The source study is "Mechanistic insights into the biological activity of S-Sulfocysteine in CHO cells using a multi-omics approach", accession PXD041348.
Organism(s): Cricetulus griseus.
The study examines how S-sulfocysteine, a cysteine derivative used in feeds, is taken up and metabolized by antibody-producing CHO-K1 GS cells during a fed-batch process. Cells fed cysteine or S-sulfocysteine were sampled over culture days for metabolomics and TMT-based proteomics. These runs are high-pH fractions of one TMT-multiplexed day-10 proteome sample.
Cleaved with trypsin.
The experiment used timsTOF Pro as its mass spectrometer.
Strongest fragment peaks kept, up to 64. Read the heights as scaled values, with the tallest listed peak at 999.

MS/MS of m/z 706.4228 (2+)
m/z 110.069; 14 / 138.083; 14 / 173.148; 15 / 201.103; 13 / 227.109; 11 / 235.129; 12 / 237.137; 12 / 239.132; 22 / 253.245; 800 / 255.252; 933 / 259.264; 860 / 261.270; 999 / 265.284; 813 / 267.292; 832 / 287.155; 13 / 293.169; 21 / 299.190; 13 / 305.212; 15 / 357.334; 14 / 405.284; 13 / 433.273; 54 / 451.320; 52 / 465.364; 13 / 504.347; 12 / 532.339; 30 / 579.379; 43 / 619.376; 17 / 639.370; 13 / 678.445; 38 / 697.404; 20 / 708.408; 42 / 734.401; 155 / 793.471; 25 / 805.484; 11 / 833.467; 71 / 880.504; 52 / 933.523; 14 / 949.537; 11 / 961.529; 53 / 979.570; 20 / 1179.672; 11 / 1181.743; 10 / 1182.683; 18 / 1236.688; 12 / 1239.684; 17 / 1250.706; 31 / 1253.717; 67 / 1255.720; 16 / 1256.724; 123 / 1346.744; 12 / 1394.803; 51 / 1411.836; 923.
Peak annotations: y1 = 451.320, y2 = 579.379, y3 = 678.445, y4 = 793.471, y5 = 880.504, y6 = 979.570, b1 = 433.273, b2 = 532.339, b3 = 619.376, b4 = 734.401, b5 = 833.467, b6 = 961.529, a2 = 504.347, precursor = 1411.836, tag ion = 305.212
Candidates:
  [TMTpro]-QVSDVQK[TMTpro] (confidence 0.90)
Modified residues: a TMTpro tag on the N-terminus and a TMTpro tag on K7
Calculated mass: 1410.8328 Da
Intensity explained: 21%
Cleavages seen: 6 of 6
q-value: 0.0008
Precursor neutral mass: 1410.831 Da